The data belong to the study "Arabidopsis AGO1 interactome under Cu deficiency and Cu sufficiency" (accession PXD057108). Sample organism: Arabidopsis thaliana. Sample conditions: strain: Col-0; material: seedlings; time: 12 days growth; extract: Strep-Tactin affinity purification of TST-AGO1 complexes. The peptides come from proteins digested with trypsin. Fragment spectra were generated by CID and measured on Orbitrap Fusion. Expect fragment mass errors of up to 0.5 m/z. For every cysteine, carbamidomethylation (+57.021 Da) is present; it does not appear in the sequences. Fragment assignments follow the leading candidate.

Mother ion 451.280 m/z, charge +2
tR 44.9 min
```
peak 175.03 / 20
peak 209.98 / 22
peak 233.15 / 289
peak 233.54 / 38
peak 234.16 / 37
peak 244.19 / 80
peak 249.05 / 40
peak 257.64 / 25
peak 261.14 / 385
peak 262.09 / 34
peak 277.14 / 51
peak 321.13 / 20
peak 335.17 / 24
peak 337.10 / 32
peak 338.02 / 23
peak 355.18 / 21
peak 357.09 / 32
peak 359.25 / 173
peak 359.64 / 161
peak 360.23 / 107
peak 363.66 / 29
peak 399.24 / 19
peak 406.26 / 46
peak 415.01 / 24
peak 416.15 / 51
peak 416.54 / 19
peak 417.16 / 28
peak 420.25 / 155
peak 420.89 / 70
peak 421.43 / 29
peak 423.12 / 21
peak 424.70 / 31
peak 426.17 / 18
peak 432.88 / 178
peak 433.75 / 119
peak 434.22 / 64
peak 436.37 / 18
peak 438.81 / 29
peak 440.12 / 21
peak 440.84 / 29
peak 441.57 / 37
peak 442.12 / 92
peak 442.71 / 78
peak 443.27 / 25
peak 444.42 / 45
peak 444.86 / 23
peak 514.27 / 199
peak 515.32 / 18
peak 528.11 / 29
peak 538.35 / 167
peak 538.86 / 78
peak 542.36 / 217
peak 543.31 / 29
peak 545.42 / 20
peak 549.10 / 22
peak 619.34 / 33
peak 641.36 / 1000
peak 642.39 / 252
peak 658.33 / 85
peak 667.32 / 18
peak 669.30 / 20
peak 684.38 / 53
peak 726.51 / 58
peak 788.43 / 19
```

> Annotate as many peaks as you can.
244.19 = y2+ | 542.36 = y5+ | 641.36 = y6+ | 261.14 = b2+ | 360.23 = b3+ | 545.42 = b5+ | 658.33 = b6+ | 399.24 = b4-H2O+ | 233.15 = a2+ | 442.12 = precursor-H2O++ | 543.31 = y5+ 13C | 642.39 = y6+ 13C

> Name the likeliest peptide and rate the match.
LFVGQIPK
Confidence: 0.95

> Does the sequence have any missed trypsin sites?
Zero missed sites.

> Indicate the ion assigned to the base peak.
The peak at m/z 641.36 belongs to y6+, i.e. the last 6 residues (VGQIPK), charge 1+.

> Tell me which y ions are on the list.
y2, y5 and y6.